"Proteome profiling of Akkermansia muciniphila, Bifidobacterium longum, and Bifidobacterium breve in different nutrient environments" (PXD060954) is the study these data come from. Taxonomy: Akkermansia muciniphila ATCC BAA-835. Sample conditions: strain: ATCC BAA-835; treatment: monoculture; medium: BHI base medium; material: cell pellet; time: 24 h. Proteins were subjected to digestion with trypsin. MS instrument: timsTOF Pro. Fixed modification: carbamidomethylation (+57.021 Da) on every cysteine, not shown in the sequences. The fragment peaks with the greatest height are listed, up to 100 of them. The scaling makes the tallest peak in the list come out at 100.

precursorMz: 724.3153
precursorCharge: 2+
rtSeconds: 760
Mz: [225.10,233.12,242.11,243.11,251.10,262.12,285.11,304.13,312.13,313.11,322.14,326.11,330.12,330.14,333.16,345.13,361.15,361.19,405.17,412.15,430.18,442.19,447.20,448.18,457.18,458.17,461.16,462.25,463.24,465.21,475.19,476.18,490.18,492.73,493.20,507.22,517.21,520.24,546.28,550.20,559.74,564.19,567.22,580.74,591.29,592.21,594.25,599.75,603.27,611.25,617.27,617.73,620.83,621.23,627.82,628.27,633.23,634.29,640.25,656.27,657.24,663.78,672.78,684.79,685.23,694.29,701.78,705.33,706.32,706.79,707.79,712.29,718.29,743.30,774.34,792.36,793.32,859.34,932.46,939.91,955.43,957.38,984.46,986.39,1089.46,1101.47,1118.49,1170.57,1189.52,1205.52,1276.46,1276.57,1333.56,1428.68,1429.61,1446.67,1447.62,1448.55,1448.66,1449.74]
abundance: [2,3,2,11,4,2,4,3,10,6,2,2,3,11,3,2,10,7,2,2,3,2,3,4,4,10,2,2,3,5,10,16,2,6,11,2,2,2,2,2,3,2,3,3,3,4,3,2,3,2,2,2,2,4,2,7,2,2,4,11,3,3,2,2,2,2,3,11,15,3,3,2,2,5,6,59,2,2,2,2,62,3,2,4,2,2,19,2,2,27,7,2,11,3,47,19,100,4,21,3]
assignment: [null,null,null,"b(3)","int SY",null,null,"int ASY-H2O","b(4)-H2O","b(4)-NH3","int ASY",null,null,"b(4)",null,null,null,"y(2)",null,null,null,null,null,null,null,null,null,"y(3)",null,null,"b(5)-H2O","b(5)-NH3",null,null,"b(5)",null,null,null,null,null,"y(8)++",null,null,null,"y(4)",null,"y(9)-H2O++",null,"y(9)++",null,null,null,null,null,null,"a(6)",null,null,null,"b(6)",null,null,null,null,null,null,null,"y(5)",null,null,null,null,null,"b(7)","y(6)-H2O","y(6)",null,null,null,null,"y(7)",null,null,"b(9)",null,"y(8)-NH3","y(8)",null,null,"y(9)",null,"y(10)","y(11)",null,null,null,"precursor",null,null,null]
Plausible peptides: {"NGASYYSNETWR": "99%"}
Modifications: none; Theoretical neutral mass: 1446.6164 Da; Precursor error: -0.2 ppm; Share of listed intensity explained: 60%; Backbone bonds with an ion: 10 of 11; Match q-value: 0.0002; Protein match: Uncharacterized protein (Amuc_1412, B2UKW2); Position in protein: 301-312; Species: Akkermansia muciniphila; Observed mass: 1446.616 Da; Cleavage: one end was not made by the enzyme; Order taken from the database: W11-R12